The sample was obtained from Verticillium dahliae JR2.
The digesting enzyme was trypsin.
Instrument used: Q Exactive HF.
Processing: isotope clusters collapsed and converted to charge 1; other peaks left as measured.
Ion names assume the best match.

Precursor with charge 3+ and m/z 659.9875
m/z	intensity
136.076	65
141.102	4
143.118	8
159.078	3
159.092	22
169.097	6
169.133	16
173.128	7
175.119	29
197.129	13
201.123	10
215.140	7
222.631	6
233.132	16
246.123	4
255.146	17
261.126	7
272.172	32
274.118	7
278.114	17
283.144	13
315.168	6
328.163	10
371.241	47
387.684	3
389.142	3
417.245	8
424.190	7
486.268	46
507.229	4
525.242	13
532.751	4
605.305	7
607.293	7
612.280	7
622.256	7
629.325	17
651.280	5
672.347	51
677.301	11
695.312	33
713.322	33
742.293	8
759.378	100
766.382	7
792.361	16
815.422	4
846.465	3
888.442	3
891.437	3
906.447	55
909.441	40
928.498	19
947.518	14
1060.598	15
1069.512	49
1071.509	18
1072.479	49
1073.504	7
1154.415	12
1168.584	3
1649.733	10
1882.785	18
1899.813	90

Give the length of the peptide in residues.
17 residues in total.

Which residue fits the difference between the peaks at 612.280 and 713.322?
Gap: 101.042 | Match: threonine (T) | Residue mass: 101.048

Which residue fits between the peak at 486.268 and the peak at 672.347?
The separation is 186.079, consistent with tryptophan (W) at residue mass 186.079.

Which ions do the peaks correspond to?
mz,ion
175.119,y1 +R
272.172,y2 +P
371.241,y3 +V
486.268,y4 +D
672.347,y5 +W
759.378,y6 +S
906.447,y7 +F
1069.512,y8 +Y
1168.584,y9 +V
607.293,y15^3+
159.078,b2 +AS
424.190,b4 +QH
525.242,b5 +T
612.280,b6 +S
713.322,b7 +T
909.441,b9 +PV
255.146,y2-17
328.163,y5-17^2+
888.442,y7-18
507.229,b5-18
695.312,b7-18
792.361,b8-18
891.437,b9-18
169.133,internal PV-28
197.129,internal PV
246.123,internal SW-28
274.118,internal SW
136.076,imm. Y
159.092,imm. W

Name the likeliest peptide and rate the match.
ASQHTSTPVYFSWDVPR, 0.99